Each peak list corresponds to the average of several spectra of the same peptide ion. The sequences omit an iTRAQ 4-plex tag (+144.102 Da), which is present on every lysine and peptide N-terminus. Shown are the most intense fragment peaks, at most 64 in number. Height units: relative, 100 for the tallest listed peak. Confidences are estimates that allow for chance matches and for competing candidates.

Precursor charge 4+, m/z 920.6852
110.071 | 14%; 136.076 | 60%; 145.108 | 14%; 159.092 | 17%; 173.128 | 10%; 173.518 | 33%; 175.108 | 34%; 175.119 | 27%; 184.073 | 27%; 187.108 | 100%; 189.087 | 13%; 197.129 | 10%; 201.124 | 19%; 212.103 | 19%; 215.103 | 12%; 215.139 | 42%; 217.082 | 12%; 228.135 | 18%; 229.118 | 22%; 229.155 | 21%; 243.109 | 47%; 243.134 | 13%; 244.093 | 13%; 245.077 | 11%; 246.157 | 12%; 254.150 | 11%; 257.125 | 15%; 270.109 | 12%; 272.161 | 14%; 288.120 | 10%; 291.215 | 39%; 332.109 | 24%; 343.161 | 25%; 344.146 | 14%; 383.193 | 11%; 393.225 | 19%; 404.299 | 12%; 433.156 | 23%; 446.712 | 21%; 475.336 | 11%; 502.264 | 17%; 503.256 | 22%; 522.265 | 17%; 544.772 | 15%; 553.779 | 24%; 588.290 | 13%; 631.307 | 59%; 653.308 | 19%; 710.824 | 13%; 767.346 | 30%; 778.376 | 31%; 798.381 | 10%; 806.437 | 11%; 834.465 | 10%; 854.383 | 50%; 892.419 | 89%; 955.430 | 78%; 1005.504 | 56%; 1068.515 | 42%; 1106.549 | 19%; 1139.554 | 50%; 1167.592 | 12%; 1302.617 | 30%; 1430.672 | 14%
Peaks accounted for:
136.076,Imm-Y
145.108,cleaved tag
173.128,internal SI-CO
175.119,y1
187.108,internal DV-CO
189.087,internal TS
197.129,internal LT-H2O
201.124,internal SI
215.103,internal DV
215.139,internal LT
217.082,internal SE
228.135,internal NL
229.118,internal VE
243.109,internal NQ
245.077,internal ED
246.157,y2
254.150,internal ASI-H2O
257.125,internal QQ
270.109,internal EAS-H2O
272.161,internal ASI
288.120,internal EAS
332.109,internal SED
344.146,internal EDV
393.225,y3
433.156,internal TSED
502.264,b3
522.265,y4
631.307,b4
653.308,y5
767.346,y6
778.376,b5
854.383,y7
892.419,b6
955.430,y8
1005.504,b7
1068.515,y9
1106.549,b8
1139.554,y10
1302.617,y11
1430.672,y12
ID: VEEEFNLTSEDVEASIANQQYALTSNMEFAR
Estimated confidence: 0.99
Calculated mass: 3678.7117 Da; Share of listed intensity explained: 73%; Bonds covered: 18 of 30; Stretches of unproven order: V1-E3, S9-Q19

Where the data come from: The sample under study is from Plasmodium falciparum. MS2 fragmentation method: HCD.